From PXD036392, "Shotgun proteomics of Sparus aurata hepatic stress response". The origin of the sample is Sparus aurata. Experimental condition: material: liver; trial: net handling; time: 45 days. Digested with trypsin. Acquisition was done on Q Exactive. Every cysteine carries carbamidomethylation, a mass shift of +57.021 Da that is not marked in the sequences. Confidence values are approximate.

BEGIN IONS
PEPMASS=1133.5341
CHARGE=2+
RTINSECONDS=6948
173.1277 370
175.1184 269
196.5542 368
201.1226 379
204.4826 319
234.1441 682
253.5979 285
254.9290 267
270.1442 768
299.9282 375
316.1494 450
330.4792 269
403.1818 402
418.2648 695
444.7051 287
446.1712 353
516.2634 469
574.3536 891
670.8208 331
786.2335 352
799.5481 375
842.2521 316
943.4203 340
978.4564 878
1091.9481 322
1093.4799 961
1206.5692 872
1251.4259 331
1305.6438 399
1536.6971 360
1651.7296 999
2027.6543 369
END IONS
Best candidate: LSSLDVDCAVLDCEDGVALSK, probability 99%
Formula: C93H156N24O37S2
Monoisotopic mass: 2265.0505 Da
Precursor error: +1.4 ppm
Cleavages seen: 10 of 20
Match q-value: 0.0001
Source protein: Citramalyl-CoA lyase, mitochondrial (CLYBL, A0A671U6K9)
Residues: 128-148
Organism: Sparus aurata
Labelled peaks: 173.1277 (a2) | 201.1226 (b2) | 234.1441 (y2) | 270.1442 (b3-H2O) | 316.1494 (internal-SLD) | 403.1818 (internal-SSLD) | 418.2648 (y4) | 446.1712 (internal-VDCA) | 516.2634 (b5) | 574.3536 (y6) | 943.4203 (b9-H2O) | 978.4564 (y9) | 1093.4799 (y10) | 1206.5692 (y11) | 1536.6971 (y14) | 1651.7296 (y15)